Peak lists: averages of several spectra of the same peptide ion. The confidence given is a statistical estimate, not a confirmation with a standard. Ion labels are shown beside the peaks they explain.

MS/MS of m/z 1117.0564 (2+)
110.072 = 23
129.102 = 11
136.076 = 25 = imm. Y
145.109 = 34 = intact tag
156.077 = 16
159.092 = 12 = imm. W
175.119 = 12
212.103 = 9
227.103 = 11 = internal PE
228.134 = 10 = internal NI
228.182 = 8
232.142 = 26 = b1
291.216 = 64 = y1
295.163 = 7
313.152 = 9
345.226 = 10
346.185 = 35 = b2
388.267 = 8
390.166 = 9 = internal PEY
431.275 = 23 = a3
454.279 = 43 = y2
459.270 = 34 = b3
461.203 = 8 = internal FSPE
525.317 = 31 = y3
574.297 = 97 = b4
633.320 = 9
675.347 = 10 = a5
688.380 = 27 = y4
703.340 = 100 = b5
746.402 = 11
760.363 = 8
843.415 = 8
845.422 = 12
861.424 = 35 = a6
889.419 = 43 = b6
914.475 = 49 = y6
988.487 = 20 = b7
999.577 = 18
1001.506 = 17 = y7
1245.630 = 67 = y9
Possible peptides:
1) [+144.1021]-SNIDEWVPFSPEYAYK[+144.1021], 99%
Backbone bonds with an ion: 13 of 15
Stretches of unproven order: P8-F9, P11-E12

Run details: Taxonomy: Plasmodium falciparum. Ions fragmented via HCD.